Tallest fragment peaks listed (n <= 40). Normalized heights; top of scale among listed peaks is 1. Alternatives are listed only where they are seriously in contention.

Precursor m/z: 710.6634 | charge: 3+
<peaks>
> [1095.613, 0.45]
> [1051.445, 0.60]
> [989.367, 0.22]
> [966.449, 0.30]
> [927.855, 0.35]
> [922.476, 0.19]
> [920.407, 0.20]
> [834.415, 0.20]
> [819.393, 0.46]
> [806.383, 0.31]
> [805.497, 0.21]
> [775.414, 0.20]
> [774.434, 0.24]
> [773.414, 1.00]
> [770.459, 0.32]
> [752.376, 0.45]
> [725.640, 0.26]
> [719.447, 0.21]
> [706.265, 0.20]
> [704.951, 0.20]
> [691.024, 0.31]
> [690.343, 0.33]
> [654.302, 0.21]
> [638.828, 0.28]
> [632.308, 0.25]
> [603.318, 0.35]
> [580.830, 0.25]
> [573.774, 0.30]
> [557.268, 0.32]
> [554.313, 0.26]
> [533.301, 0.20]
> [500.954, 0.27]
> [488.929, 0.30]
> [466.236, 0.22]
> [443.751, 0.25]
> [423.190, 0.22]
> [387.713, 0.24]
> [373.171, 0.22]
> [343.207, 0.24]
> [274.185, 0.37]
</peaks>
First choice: KDEADIFFLMDDSGSIGNR [0.90]
Chemical formula: C91H140N24O33S
Monoisotopic mass: 2128.9735 Da
Precursor mass error: -2.4 ppm
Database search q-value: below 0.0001
Identified fragments:
* 373.171 = b3
* 573.774 = y11-H2O 2+
* 603.318 = y6
* 654.302 = b6-H2O
* 690.343 = y7
* 819.393 = b7
* 920.407 = y9
* 966.449 = b8
* 1051.445 = y10

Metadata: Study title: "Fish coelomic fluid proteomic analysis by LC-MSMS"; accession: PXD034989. The proteins were cleaved with trypsin. What were the spectra measured on? timsTOF Pro.